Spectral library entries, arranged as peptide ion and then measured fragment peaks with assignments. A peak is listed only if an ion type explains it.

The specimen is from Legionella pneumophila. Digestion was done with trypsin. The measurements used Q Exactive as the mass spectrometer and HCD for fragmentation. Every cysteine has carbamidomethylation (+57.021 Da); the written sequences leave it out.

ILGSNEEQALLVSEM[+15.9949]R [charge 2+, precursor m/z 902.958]
175.119; 10% (y1)
199.180; 53% (a2)
227.175; 25% (b2)
284.197; 12% (b3)
298.139; 12% (int. VSE-H2O)
313.187; 12% (int. QAL)
316.150; 54% (int. VSE)
322.154; 17% (y2)
474.230; 33% (y4-CH4SO)
538.229; 100% (y4)
573.299; 22% (y5-CH4SO)
637.298; 50% (y5)
686.383; 25% (y6-CH4SO)
750.381; 54% (y6)
799.467; 18% (y7-CH4SO)
863.465; 33% (y7)
870.504; 20% (y8-CH4SO)
934.502; 33% (y8)
942.453; 13% (b9)
998.563; 15% (y9-CH4SO)
1062.561; 25% (y9)
1127.606; 15% (y10-CH4SO)
1191.604; 20% (y10)
1578.743; 13% (y14)
Estimated confidence: almost certain

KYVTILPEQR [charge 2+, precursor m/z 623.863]
101.108; 9% (a1)
136.076; 33% (immonium Y)
175.119; 10% (y1)
201.124; 5% (int. VT)
215.139; 4% (int. TI)
235.144; 6% (int. YV-CO)
263.140; 4% (int. YV)
264.171; 5% (a2)
274.155; 12% (b2-H2O)
275.139; 11% (b2-NH3)
292.166; 17% (b2)
303.178; 34% (y2)
363.239; 6% (a3)
373.224; 20% (b3-H2O)
374.208; 4% (b3-NH3)
391.234; 22% (b3)
474.272; 6% (b4-H2O)
492.282; 7% (b4)
512.247; 11% (y4-NH3)
529.274; 59% (y4)
577.372; 5% (a5)
587.356; 7% (b5-H2O)
605.367; 11% (b5)
614.858; 4% (p-H2O²⁺)
615.350; 4% (p-NH3²⁺)
642.358; 50% (y5)
690.457; 4% (a6)
700.441; 4% (b6-H2O)
718.451; 10% (b6)
755.443; 35% (y6)
856.491; 99% (y7)
955.559; 100% (y8)
1118.623; 58% (y9)
Estimated confidence: almost certain